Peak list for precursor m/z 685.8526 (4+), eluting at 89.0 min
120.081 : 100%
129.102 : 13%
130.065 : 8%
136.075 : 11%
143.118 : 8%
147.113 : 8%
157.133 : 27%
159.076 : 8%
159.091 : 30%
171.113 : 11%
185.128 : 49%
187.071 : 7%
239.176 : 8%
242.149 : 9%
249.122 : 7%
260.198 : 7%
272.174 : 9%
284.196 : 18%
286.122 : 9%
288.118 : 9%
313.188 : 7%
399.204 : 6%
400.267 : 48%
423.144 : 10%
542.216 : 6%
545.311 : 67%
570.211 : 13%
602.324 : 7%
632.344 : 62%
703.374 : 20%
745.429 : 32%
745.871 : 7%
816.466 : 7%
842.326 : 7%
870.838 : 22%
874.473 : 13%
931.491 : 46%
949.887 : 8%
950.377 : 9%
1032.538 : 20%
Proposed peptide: IAVAAQNC(cam)YKVTNGAFTGEISPGMIK
Conf.: highly likely
Other contenders: none close
Elemental formula: C120H194N32O37S2; Theoretical neutral mass: 2739.3724 Da; Bonds covered: 11 of 25; Source protein: Triosephosphate isomerase (TPI1, P60174); Protein positions: 60-85; Neutral mass: 2739.381 Da
Fragment annotation:
| m/z | ion |
|---|---|
| 147.113 | y1 |
| 260.198 | y2 |
| 545.311 | y5 |
| 632.344 | y6 |
| 745.429 | y7 |
| 874.473 | y8 |
| 931.491 | y9 |
| 1032.538 | y10 |
| 185.128 | b2 |
| 284.196 | b3 |
| 745.871 | b14 2+ |
| 129.102 | y1-H2O |
| 157.133 | a2 |
| 143.118 | int(AV-CO) |
| 159.076 | int(TG) |
| 171.113 | int(AV) |
| 187.071 | int(GE) |
| 242.149 | int(AVA) |
| 249.122 | int(FT) |
| 286.122 | int(PGM) |
| 288.118 | int(TGE) |
| 313.188 | int(AVAA) |
| 399.204 | int(PGMI) |
| 120.081 | imm(F) |
| 136.075 | imm(Y) |

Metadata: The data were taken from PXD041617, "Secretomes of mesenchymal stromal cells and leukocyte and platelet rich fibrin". Sample source (organism): Homo sapiens. Recorded for this sample: material: L-PRF conditioned medium; extract: conditioned medium, 3 kDa ultrafiltration. Protease: trypsin. Instrument used: LTQ Orbitrap Elite. Fragmentation used: HCD.